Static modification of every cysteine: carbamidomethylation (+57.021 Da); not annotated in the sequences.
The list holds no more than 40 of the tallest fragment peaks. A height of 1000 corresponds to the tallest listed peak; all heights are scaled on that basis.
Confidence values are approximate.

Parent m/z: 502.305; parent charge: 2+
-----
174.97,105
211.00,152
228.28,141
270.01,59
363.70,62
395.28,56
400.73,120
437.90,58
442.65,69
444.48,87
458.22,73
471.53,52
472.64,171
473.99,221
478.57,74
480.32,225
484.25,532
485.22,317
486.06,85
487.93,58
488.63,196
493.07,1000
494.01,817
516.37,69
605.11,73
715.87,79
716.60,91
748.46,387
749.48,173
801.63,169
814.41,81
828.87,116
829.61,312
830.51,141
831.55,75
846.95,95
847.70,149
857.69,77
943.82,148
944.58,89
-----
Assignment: RVP[Oxidation]FSLLR 0.98
Mods: oxidation on P3; Elemental formula: C46H78N14O11; Monoisotopic mass: 1002.5974 Da; Bond coverage: 5 of 7; Source protein: Heat shock protein beta-1 (HSPB1, P04792); Position in protein: 5-12; Taxon: Homo sapiens; Stretches of unproven order: P3-F4, S5-L6
Marked peaks: parent-H2O++ = 493.07; y6 = 748.46; b7 = 829.61; y4 = 488.63; y6 isotope = 749.48; a7 = 801.63; y7 = 847.70; a2 = 228.28; b7 isotope = 830.51; b6 = 716.60; b4 = 516.37; y4-NH3 = 471.53

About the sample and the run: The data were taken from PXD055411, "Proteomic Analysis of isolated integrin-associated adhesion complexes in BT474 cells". Derived from Homo sapiens. Sample conditions: strain: BT474; material: isolated integrin-associated adhesion complexes. Acquired on LTQ FT. The fragment scans are low resolution (about ±0.5 m/z).